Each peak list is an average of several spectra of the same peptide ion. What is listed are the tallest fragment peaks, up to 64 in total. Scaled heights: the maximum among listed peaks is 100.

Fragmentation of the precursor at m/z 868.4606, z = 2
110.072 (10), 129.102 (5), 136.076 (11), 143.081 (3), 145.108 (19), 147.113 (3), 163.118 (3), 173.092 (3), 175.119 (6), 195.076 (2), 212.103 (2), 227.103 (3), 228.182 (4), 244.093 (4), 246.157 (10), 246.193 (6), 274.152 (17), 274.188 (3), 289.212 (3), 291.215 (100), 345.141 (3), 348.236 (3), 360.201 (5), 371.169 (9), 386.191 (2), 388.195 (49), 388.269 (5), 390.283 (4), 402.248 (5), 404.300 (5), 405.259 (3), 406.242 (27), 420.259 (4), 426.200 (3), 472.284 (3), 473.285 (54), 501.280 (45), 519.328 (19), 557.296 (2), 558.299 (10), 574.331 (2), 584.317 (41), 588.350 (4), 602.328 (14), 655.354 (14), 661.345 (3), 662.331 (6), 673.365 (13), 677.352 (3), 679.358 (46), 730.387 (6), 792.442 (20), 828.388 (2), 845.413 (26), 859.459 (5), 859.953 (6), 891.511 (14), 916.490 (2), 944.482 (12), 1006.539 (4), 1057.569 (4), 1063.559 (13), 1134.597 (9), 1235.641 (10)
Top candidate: [iTRAQ4plex]-ENITAGDVIC[Carbamidomethyl]IDK[iTRAQ4plex]
Reliability: high, 99%
Formula: C68[13C]6H126N18[15N]2O25S | Monoisotopic mass: 1734.9066 Da | Cleavages seen: 12 of 12
Fragment ions:
291.22  y1+ +K[iTRAQ4plex]
406.24  y2+ +D
519.33  y3+ +I
679.36  y4+ +C[Carbamidomethyl]
792.44  y5+ +I
891.51  y6+ +V
1006.54  y7+ +D
1063.56  y8+ +G
1134.60  y9+ +A
1235.64  y10+ +T
274.15  b1+ +[iTRAQ4plex]-E
388.20  b2+ +N
501.28  b3+ +I
602.33  b4+ +T
673.37  b5+ +A
730.39  b6+ +G
845.41  b7+ +D
944.48  b8+ +V
1057.57  b9+ +I
274.19  y1-NH3+
661.35  y4-H2O+
662.33  y4-NH3+
371.17  b2-NH3+
584.32  b4-H2O+
655.35  b5-H2O+
828.39  b7-NH3+
246.16  a1+
360.20  a2+
473.29  a3+
574.33  a4+
916.49  a8+
859.46  prec-H2O++
859.95  prec-NH3++
173.09  int TA
244.09  int AGD
345.14  int TAGD
145.11  tag ion

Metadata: Organism(s): Plasmodium falciparum. Note that fragmentation was by HCD.